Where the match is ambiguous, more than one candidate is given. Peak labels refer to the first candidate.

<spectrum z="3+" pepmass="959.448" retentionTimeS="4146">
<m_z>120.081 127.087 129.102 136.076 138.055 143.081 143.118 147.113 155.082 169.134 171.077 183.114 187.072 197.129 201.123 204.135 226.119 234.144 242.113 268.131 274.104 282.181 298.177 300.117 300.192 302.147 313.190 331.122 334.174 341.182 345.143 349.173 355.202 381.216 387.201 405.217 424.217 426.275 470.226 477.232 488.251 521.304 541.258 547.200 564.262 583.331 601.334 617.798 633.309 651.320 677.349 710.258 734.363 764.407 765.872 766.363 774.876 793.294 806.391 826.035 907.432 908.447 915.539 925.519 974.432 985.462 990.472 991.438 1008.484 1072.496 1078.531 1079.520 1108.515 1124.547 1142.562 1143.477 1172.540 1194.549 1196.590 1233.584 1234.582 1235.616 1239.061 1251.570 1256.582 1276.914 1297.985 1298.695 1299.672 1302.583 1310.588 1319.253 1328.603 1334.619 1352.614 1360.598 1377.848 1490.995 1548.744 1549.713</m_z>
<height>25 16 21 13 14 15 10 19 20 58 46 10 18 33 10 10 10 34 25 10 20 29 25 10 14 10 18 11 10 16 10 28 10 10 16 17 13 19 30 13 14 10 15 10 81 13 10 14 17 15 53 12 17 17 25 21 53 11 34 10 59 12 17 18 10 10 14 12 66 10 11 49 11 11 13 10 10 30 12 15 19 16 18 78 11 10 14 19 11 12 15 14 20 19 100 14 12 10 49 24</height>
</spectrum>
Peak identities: 1352.614 y13, 564.262 y5, 1251.570 y12, 1008.484 y9, 907.432 y8, 169.134 PV-CO internal, 677.349 y6, 774.876 y15²⁺, 1079.520 y10, 1548.744 y15, 806.391 y7, 234.144 y2, 197.129 PV internal, 470.226 PVTGD internal, 1194.549 y11, 282.181 b3-H2O, 349.173 y3, 765.872 y15-H2O²⁺, 120.081 immonium F, 298.177 PVT internal, 129.102 y1-H2O, 766.363 y15-NH3²⁺, 274.104 SGE internal, 1328.603 b13, 147.113 y1, 1334.619 y13-H2O, 187.072 GE internal, 405.217 SVFA internal, 764.407 b7-H2O, 541.258 PVTGDA internal, 1310.588 b13-H2O, 300.192 b3, 990.472 y9-H2O, 136.076 immonium Y, 477.232 y4, 331.122 SQD internal, 334.174 SVF internal, 601.334 b6-H2O, 183.114 b2-H2O, 201.123 b2, 345.143 TGDA internal
Proposed peptide: ISVFATYSSGEGEPVTGDATTELSQDSK 99%
Modifications: none
Molecular formula: C122H190N30O50
Theoretical neutral mass: 2875.3247 Da
Bond coverage: 16 of 27
Observed mass: 2875.322 Da
Order not fixed by the main ion series: I1-S2, F4-E13, P14-V15

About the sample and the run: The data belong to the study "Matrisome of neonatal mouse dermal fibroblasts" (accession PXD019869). Biological source: Mus musculus. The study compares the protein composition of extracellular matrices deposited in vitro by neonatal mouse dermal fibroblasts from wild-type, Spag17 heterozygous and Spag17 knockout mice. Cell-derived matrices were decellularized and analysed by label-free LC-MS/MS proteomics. Sample details: material: extracellular matrix deposited by neonatal dermal fibroblasts; genotype: wild type; extract: decellularized matrix, urea solubilized, deglycosylated, Lys-C/trypsin digest. Protein digestion was performed with trypsin. For these measurements the instrument was LTQ Orbitrap Velos.